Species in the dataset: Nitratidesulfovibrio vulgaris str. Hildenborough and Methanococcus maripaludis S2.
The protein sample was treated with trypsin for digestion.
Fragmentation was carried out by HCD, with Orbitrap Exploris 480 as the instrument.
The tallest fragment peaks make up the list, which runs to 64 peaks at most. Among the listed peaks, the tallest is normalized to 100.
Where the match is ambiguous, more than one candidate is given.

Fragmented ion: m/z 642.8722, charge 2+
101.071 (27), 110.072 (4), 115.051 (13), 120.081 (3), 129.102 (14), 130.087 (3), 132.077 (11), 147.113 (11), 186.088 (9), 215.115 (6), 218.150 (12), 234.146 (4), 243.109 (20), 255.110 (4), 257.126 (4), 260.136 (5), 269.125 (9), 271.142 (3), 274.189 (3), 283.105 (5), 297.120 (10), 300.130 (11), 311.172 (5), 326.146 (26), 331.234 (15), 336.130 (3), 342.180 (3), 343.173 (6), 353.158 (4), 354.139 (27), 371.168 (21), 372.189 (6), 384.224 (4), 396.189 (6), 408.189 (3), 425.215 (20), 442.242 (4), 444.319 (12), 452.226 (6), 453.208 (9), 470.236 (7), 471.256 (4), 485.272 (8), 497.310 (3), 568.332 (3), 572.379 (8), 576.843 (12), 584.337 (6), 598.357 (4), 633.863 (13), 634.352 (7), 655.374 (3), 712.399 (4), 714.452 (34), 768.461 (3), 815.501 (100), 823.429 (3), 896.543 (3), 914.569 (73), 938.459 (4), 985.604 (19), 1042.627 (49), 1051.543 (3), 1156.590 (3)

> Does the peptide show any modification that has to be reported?
No, nothing to report.

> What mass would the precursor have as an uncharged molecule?
Using (m/z − 1.00728) × 2, the mass is 1283.730 Da.

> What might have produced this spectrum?
GGQGAVTAAQILAK
How sure: confident
Other candidates: none close

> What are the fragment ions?
147.113 is y1 | 218.150 is y2 | 331.234 is y3 | 444.319 is y4 | 572.379 is y5 | 714.452 is y7 | 815.501 is y8 | 914.569 is y9 | 985.604 is y10 | 1042.627 is y11 | 115.051 is b2 | 243.109 is b3 | 300.130 is b4 | 371.168 is b5 | 470.236 is b6 | 129.102 is y1-H2O | 130.087 is y1-NH3 | 576.843 is y12-H2O 2+ | 283.105 is b4-NH3 | 353.158 is b5-H2O | 354.139 is b5-NH3 | 452.226 is b6-H2O | 453.208 is b6-NH3 | 215.115 is a3 | 343.173 is a5 | 442.242 is a6 | 633.863 is prec-H2O 2+ | 634.352 is prec-NH3 2+ | 186.088 is int. GQ | 257.126 is int. QGA | 271.142 is int. AAQ | 372.189 is int. TAAQ | 384.224 is int. AAQI | 101.071 is immonium Q

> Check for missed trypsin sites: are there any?
Zero missed sites.

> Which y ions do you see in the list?
y1, y2, y3, y4, y5, y7, y8, y9, y10 and y11.

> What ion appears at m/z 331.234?
Ion: y3. m/z: 331.234. Corresponds to the last 3 residues (LAK), charge 1+.

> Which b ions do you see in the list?
b2, b3, b4, b5 and b6.